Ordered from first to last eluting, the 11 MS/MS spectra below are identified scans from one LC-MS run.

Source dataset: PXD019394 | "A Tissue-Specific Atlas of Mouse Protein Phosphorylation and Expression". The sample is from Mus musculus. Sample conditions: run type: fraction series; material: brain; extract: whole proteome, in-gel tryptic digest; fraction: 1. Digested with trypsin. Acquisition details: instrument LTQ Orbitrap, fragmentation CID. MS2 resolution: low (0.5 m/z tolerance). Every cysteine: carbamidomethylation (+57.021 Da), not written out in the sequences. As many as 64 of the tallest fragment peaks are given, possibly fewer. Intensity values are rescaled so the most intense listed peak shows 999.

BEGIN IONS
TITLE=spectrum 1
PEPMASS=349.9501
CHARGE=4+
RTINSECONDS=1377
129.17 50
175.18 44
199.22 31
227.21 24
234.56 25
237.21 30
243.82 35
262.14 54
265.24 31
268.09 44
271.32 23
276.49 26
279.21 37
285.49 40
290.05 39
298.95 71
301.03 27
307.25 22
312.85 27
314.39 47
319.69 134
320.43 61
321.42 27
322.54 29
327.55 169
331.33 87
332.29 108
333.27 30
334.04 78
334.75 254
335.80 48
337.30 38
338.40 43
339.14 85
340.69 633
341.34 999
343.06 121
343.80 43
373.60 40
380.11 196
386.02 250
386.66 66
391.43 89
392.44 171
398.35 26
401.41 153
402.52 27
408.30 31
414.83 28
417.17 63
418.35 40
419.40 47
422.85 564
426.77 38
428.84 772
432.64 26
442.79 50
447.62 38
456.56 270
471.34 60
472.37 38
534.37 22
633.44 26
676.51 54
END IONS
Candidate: LKRPTPAFHSSR
P(correct): 99%
Precursor error: -1.6 ppm; Intensity explained: 26%; Bonds covered: 6 of 11; Neutral mass: 1395.771 Da
Labelled peaks: 262.14 (y2), 332.29 (y3-17), 386.02 (y10^3+), 392.44 (y7-18^2+), 398.35 (b3), 401.41 (y7^2+), 428.84 (y11^3+), 456.56 (b8^2+)

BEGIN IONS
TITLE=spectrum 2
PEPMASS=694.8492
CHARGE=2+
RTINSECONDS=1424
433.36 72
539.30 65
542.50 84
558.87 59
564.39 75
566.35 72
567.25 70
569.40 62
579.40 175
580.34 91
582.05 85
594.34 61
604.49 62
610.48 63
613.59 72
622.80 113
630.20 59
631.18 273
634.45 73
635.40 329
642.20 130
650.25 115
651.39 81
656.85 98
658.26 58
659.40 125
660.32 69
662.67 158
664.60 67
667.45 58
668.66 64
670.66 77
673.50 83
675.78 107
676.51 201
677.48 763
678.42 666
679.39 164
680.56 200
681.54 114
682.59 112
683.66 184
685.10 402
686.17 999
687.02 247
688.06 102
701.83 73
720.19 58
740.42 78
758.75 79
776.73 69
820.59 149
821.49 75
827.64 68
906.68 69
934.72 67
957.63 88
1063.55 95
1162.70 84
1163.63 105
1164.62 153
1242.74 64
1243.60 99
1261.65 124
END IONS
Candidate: KPTELEEETNAK
P(correct): 98%
Precursor error: +0.5 ppm; Intensity explained: 17%; Bonds covered: 3 of 11; Neutral mass: 1387.684 Da
Labelled peaks: 433.36 (y4), 569.40 (b5), 686.17 (p-18^2+), 820.59 (y7), 821.49 (y7 isotope), 1163.63 (y10), 1243.60 (y11-17)

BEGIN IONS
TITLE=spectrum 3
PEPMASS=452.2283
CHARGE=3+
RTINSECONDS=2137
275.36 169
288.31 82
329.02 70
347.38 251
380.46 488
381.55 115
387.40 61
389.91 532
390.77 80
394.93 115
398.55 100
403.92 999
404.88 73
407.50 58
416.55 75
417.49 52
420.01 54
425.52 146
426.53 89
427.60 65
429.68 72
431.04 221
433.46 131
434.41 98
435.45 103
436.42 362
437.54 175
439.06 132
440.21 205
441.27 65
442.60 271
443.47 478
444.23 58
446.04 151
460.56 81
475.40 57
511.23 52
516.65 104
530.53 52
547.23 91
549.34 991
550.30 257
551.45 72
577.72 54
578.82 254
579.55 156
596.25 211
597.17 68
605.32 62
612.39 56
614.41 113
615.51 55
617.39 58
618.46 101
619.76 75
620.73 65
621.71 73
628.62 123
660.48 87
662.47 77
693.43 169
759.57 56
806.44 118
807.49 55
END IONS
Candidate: LSHEEPLLCEK
P(correct): 98%
Precursor error: +2.4 ppm; Intensity explained: 44%; Bonds covered: 4 of 10; Neutral mass: 1353.663 Da
Labelled peaks: 275.36 (y4^2+), 347.38 (b6^2+), 380.46 (y6^2+), 394.93 (b7-18^2+), 403.92 (b7^2+), 436.42 (y3), 460.56 (b8^2+), 549.34 (y4), 550.30 (y4 isotope), 596.25 (b5), 597.17 (b5 isotope), 662.47 (y5), 693.43 (b6), 759.57 (y6), 806.44 (b7), 807.49 (b7 isotope)

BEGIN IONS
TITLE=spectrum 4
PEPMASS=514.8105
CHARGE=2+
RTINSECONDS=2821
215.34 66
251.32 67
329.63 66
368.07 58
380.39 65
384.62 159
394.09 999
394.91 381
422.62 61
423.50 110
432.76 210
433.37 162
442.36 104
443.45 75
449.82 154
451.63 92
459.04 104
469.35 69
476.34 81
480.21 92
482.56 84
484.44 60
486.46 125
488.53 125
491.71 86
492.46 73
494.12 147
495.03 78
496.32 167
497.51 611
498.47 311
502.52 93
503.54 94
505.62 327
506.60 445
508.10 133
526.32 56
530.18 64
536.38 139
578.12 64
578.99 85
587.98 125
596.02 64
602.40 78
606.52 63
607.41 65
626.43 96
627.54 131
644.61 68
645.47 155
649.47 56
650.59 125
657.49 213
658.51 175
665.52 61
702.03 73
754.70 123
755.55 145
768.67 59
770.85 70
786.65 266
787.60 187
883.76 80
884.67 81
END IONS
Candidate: LEHLIYLK
P(correct): 85%
Other possibilities: other - 15%
Precursor error: -0.2 ppm; Intensity explained: 22%; Bonds covered: 4 of 7; Neutral mass: 1027.606 Da
Labelled peaks: 380.39 (b3), 394.09 (y6^2+), 423.50 (y3), 505.62 (p-18^2+), 536.38 (y4), 606.52 (b5), 649.47 (y5), 786.65 (y6)

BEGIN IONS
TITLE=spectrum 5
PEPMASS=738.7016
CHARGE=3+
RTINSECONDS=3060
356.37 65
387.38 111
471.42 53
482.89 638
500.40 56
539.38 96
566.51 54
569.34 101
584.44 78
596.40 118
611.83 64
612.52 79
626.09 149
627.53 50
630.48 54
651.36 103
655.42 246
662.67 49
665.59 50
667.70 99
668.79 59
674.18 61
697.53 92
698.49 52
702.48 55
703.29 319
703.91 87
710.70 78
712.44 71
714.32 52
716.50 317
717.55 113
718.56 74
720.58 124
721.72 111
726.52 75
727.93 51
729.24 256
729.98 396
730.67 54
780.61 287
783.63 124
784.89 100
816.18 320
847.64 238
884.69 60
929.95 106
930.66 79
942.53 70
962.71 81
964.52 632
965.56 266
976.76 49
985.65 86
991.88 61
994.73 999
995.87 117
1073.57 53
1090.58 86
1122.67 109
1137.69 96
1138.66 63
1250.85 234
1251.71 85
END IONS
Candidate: LIEDLAKPGAELPEEDEAM(ox)K
P(correct): 99%
Precursor error: +2.5 ppm; Intensity explained: 61%; Bonds covered: 8 of 19; Neutral mass: 2213.083 Da
Labelled peaks: 356.37 (b3), 471.42 (b4), 482.89 (y8^2+), 539.38 (y9^2+), 566.51 (b5-18), 569.34 (b11^2+), 584.44 (b5), 626.09 (b12^2+), 630.48 (y11-18^2+), 655.42 (b6), 665.59 (b13-18^2+), 716.50 (y13^2+), 729.98 (b14-18^2+), 780.61 (y14^2+), 783.63 (b7), 816.18 (y15^2+), 929.95 (y17^2+), 964.52 (y8), 965.56 (y8 isotope), 985.65 (y18-18^2+), 994.73 (y18^2+), 1137.69 (b11), 1138.66 (b11 isotope), 1250.85 (b12), 1251.71 (b12 isotope)

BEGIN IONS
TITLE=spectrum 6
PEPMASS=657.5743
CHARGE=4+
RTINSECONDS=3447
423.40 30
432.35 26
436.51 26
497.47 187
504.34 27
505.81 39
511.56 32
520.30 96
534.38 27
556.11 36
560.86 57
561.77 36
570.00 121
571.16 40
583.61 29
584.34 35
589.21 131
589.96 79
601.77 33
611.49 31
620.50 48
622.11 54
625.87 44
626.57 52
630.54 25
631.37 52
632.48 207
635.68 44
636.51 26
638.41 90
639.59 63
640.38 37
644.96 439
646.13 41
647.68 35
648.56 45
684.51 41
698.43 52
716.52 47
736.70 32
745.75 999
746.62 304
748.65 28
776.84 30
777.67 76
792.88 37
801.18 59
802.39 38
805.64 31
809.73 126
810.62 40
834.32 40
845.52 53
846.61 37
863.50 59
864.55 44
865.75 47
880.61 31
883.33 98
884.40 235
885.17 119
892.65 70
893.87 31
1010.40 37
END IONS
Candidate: EKESEIFFQPSQGYRPPPFSEK
P(correct): 90%
Precursor error: -0.9 ppm; Intensity explained: 33%; Bonds covered: 4 of 21; Neutral mass: 2626.268 Da
Labelled peaks: 497.47 (y13^3+), 570.00 (b9^2+), 638.41 (y16^3+), 745.75 (y13^2+), 809.73 (y14^2+), 863.50 (b7), 883.33 (y15^2+), 1010.40 (b8)

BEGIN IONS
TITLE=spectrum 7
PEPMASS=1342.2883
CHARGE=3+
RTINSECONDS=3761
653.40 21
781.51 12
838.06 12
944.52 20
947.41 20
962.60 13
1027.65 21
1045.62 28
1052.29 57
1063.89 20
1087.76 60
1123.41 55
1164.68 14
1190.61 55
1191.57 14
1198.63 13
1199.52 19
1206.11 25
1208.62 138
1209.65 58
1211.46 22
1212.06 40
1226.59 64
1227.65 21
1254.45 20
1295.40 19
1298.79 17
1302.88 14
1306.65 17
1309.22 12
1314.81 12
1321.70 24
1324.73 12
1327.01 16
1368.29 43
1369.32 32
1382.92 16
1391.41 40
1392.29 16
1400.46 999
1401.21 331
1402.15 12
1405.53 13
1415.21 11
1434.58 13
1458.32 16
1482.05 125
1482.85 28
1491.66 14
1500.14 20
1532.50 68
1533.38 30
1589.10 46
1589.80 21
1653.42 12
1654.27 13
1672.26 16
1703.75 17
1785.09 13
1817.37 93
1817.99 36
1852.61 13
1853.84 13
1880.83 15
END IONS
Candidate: TYGAPETELTYPPNM(ox)VAAPLAEEEHVSSATSITECDK
P(correct): 90%
Precursor error: +4.7 ppm; Intensity explained: 56%; Bonds covered: 8 of 36; Neutral mass: 4023.843 Da
Labelled peaks: 944.52 (b9-18), 1045.62 (b10-18), 1052.29 (y19^2+), 1087.76 (y20^2+), 1123.41 (y21^2+), 1208.62 (b11-18), 1209.65 (b11-18 isotope), 1226.59 (b11), 1227.65 (b11 isotope), 1254.45 (y35^3+), 1400.46 (y26^2+), 1482.05 (y27^2+), 1532.50 (y28^2+), 1589.10 (y29^2+)

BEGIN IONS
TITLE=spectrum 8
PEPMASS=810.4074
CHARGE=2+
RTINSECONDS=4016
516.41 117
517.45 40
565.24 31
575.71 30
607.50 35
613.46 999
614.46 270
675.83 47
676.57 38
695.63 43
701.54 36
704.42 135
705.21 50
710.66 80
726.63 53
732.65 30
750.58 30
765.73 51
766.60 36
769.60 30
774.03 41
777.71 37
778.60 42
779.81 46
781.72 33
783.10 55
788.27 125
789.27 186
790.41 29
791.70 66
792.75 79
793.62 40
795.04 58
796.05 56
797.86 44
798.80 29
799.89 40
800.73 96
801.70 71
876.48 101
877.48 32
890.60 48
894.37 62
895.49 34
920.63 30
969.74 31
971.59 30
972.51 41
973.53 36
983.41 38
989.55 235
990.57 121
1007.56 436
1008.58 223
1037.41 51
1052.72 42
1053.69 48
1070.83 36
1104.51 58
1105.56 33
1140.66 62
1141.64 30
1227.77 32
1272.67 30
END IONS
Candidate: ISFSDTDQLPPPFR
P(correct): 99%
Precursor error: +0.7 ppm; Intensity explained: 53%; Bonds covered: 5 of 13; Neutral mass: 1618.800 Da
Labelled peaks: 516.41 (y4), 517.45 (y4 isotope), 613.46 (y5), 614.46 (y5 isotope), 726.63 (y6), 876.48 (b8-18), 894.37 (b8), 895.49 (b8 isotope), 969.74 (y8), 989.55 (b9-18), 1007.56 (b9), 1008.58 (b9 isotope), 1052.72 (y9-18), 1053.69 (y9-17), 1104.51 (b10), 1105.56 (b10 isotope), 1272.67 (y11)

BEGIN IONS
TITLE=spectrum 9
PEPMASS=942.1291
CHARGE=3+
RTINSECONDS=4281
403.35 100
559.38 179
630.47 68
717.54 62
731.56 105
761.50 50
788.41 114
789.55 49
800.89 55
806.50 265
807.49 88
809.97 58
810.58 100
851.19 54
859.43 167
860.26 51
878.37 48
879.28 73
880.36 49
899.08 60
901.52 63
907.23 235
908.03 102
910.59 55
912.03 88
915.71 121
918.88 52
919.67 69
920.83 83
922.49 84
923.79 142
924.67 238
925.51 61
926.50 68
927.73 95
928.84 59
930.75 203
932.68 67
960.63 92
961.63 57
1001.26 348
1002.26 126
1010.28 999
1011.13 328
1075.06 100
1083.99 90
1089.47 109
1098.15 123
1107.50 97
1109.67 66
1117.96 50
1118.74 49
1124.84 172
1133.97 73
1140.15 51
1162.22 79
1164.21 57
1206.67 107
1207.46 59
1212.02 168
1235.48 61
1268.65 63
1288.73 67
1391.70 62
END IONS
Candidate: LAEEESFPGFVNLNSTETQTAGVIDR
P(correct): 99%
Precursor error: +3.3 ppm; Intensity explained: 49%; Bonds covered: 11 of 25; Neutral mass: 2823.365 Da
Labelled peaks: 403.35 (y3), 559.38 (y5), 630.47 (y6), 717.54 (b13^2+), 731.56 (y7), 788.41 (b7-18), 789.55 (b7-18 isotope), 806.50 (b7), 807.49 (b7 isotope), 809.97 (y15^2+), 859.43 (y8 or y16^2+), 960.63 (y9), 1001.26 (y19-18^2+), 1010.28 (y19^2+), 1083.99 (y20^2+), 1098.15 (b20^2+), 1107.50 (b10), 1124.84 (b21-18^2+), 1162.22 (b22^2+), 1206.67 (b11), 1212.02 (b23^2+), 1391.70 (y13)

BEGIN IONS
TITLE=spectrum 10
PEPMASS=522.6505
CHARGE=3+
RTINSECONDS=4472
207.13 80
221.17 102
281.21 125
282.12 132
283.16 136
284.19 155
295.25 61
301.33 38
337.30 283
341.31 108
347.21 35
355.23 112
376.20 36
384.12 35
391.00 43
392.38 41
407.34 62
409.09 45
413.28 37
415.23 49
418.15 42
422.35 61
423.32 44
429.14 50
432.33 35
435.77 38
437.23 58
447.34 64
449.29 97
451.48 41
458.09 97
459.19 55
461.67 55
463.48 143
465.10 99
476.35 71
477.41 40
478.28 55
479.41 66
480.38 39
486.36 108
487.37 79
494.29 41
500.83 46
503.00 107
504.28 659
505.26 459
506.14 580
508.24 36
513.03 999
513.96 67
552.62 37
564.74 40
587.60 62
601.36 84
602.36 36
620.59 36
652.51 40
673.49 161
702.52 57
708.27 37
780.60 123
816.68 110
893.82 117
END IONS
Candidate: LVNILVQLPLSSNR
P(correct): 90%
Precursor error: -0.3 ppm; Intensity explained: 15%; Bonds covered: 6 of 13; Neutral mass: 1564.930 Da
Labelled peaks: 337.30 (y6^2+), 376.20 (y3), 458.09 (y8^2+), 463.48 (y4), 620.59 (y11^2+), 652.51 (b6), 673.49 (y6), 780.60 (b7), 893.82 (b8)

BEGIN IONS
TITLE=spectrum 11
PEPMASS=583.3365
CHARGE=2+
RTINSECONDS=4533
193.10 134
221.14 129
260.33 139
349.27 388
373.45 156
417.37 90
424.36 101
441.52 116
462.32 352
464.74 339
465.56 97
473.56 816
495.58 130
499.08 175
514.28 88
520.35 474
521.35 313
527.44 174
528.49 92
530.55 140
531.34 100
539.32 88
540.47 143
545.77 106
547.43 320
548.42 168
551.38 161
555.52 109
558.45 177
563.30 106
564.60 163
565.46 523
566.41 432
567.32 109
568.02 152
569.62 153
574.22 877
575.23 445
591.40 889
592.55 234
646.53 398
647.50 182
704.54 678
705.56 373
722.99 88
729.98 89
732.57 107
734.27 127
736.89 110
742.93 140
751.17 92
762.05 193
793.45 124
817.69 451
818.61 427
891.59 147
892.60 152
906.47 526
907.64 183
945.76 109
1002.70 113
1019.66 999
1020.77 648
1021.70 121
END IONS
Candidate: GYQLLAM(ox)LLK
P(correct): 99%
Precursor error: +0.7 ppm; Intensity explained: 58%; Bonds covered: 8 of 9; Neutral mass: 1164.658 Da
Labelled peaks: 193.10 (a2), 221.14 (b2), 260.33 (y2), 349.27 (b3), 373.45 (y3), 462.32 (b4), 473.56 (y8^2+), 520.35 (y4), 558.45 (b5-17), 574.22 (p-18^2+), 591.40 (y5), 592.55 (y5 isotope), 646.53 (b6), 647.50 (b6 isotope), 704.54 (y6), 705.56 (y6 isotope), 793.45 (b7), 817.69 (y7), 906.47 (b8), 907.64 (b8 isotope), 945.76 (y8), 1002.70 (b9-17), 1019.66 (b9), 1020.77 (b9 isotope)